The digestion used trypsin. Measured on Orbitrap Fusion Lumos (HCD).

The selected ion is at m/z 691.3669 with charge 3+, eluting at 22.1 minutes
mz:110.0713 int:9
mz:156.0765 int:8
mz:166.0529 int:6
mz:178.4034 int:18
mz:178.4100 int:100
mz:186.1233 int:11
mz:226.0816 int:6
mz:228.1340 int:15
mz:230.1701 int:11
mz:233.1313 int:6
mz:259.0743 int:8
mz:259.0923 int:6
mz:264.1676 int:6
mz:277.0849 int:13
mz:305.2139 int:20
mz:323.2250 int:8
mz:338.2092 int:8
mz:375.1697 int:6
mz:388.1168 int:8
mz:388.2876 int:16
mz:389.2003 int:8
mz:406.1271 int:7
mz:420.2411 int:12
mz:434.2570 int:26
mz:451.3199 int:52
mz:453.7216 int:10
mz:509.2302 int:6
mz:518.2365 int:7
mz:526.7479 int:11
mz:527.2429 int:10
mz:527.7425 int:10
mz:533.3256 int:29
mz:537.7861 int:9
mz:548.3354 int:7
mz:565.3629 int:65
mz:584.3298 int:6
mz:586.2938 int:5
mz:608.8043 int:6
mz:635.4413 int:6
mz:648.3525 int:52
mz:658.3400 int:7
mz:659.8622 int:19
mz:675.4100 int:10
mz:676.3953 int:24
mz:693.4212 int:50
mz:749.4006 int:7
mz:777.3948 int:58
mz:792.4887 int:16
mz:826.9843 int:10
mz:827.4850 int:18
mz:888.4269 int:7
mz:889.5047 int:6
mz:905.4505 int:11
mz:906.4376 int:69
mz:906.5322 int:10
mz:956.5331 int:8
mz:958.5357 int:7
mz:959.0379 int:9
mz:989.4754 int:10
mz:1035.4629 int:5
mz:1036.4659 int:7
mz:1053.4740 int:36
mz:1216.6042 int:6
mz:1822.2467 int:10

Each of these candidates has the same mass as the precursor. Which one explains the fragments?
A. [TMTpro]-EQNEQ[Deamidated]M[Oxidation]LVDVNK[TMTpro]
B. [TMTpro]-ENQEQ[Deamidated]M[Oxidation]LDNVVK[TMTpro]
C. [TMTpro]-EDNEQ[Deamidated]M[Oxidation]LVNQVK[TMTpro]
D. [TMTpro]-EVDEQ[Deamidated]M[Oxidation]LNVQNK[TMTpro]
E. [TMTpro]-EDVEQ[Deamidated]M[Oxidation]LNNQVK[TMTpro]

Chosen: D ([TMTpro]-EVDEQ[Deamidated]M[Oxidation]LNVQNK[TMTpro]). Ion types: b and y; matched: 3 for A, 2 for B, 3 for C, 11 for D and 8 for E.

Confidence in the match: 99%
Assignments:
y1 451.3199
y2 565.3629
y3 693.4212
y4 792.4887
y5 906.5322
b1 434.2570
b2 533.3256
b3 648.3525
b4 777.3948
b5 906.4376
b6 1053.4740
y2-NH3 548.3354
y3-H2O 675.4100
y3-NH3 676.3953
y5-NH3 889.5047
b5-H2O 888.4269
b6-CH4SO 989.4754
b6-H2O 1035.4629
b8-CH4SO 1216.6042
a4 749.4006
int(LN) 228.1340
int(EQ[Deamidated]) 259.0923
int(Q[Deamidated]M[Oxidation]) 277.0849
int(M[Oxidation]LN) 375.1697
int(EQ[Deamidated]M[Oxidation]-H2O) 388.1168
int(EQ[Deamidated]M[Oxidation]) 406.1271
whole tag 305.2139
b6-H2O 13C 1036.4659